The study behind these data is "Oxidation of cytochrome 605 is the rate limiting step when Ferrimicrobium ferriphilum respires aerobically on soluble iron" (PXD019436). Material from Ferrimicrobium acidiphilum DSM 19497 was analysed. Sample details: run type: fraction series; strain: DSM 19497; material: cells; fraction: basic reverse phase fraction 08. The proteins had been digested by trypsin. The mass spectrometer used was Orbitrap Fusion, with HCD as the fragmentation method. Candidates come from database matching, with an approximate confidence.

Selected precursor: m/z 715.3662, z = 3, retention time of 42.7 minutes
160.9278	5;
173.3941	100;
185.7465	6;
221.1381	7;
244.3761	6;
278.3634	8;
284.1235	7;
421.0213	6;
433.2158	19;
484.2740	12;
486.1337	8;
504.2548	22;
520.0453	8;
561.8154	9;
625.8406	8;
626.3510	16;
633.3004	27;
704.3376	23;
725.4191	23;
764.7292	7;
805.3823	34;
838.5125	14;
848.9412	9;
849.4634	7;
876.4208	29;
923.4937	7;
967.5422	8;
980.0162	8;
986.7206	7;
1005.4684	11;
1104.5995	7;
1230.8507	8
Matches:
1) QGLDVIVIEATEATAQ(+0.98)AGSNR, probability 0.99
Precursor error: +0.5 ppm | Explained intensity: 49% | Backbone bonds with an ion: 12 of 20 | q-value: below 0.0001 | Organism: Ferrimicrobium acidiphilum | Measured neutral mass: 2143.077 Da | Order not shown by the fragments: Q1-G2, L3-I6, A10-T11, G18-R21
Fragment assignments:
160.9278	5 = none;
173.3941	100 = none;
185.7465	6 = none;
221.1381	7 = none;
244.3761	6 = none;
278.3634	8 = none;
284.1235	7 = none;
421.0213	6 = none;
433.2158	19 = y4;
484.2740	12 = none;
486.1337	8 = none;
504.2548	22 = y5;
520.0453	8 = none;
561.8154	9 = none;
625.8406	8 = none;
626.3510	16 = b6;
633.3004	27 = y6;
704.3376	23 = y7;
725.4191	23 = b7;
764.7292	7 = none;
805.3823	34 = y8;
838.5125	14 = b8;
848.9412	9 = none;
849.4634	7 = none;
876.4208	29 = y9;
923.4937	7 = none;
967.5422	8 = b9;
980.0162	8 = y19++;
986.7206	7 = none;
1005.4684	11 = y10;
1104.5995	7 = none;
1230.8507	8 = none